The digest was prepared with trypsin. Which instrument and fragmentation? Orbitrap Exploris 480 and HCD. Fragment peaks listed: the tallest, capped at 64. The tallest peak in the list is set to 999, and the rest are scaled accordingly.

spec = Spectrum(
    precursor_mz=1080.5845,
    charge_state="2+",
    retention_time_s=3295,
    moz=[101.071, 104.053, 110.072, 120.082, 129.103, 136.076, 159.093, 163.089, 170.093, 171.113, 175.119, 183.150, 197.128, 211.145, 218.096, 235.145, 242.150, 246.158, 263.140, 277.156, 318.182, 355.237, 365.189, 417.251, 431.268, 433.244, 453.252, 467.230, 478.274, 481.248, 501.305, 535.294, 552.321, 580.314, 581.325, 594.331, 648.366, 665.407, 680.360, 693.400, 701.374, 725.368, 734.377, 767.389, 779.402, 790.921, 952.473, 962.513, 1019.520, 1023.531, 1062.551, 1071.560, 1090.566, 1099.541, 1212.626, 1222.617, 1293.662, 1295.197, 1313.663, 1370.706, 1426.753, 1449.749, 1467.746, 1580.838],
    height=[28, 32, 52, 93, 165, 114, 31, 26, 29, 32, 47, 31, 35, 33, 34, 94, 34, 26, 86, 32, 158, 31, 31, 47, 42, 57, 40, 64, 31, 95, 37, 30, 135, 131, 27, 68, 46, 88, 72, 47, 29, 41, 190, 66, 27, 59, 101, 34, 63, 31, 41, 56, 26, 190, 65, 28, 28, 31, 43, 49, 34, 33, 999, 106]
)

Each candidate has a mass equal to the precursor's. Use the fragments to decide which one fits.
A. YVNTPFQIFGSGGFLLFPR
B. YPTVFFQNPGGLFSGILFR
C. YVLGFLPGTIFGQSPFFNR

C, sequence YVLGFLPGTIFGQSPFFNR. Matched b and y ions by option: 2 for A, 1 for B and 16 for C.

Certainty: high, 90%
Interpreted peaks:
- 101.071: immonium Q
- 120.082: immonium F
- 136.076: immonium Y
- 171.113: LG internal
- 175.119: y1
- 183.150: LP-CO internal
- 211.145: LP internal
- 235.145: a2
- 263.140: b2
- 318.182: LGF internal
- 417.251: VLGF internal
- 431.268: LGFL internal
- 433.244: b4
- 552.321: a5
- 580.314: b5
- 665.407: a6
- 680.360: y5
- 693.400: b6
- 725.368: y13-H2O++
- 734.377: y13++
- 767.389: y6
- 790.921: y14++
- 952.473: y8
- 1071.560: precursor-H2O++
- 1099.541: y9
- 1212.626: y10
- 1313.663: y11
- 1370.706: y12
- 1449.749: y13-H2O
- 1467.746: y13
- 1580.838: y14